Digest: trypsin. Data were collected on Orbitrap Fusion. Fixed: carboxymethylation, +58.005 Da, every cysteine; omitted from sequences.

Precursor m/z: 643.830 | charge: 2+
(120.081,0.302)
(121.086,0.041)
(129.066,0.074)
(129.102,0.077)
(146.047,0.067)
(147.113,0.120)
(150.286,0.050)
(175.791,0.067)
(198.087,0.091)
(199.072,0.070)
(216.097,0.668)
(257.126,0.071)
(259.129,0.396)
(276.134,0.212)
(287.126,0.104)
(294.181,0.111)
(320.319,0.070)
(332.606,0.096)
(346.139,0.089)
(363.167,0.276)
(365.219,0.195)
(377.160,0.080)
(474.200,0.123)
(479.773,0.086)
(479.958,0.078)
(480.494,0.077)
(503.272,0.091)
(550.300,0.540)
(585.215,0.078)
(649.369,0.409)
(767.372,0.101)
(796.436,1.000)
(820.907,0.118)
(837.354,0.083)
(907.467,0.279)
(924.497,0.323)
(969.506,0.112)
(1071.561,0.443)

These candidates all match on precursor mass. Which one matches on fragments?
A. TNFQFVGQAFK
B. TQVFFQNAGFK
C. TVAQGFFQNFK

TNFQFVGQAFK, option A. Matched fragment ions of the b and y series: 10 for A, 2 for B and 2 for C.

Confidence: 0.99
Fragment ions:
y1 147.11
y2 294.18
y3 365.22
y5 550.30
y6 649.37
y7 796.44
y8 924.50
y9 1071.56
b2 216.10
b3 363.17
y1-H2O 129.10
y8-NH3 907.47
b2-H2O 198.09
b2-NH3 199.07
b3-NH3 346.14
b4-NH3 474.20
internal-GQA 257.13
internal-FQ 276.13
F immonium 120.08
F immonium isotope 121.09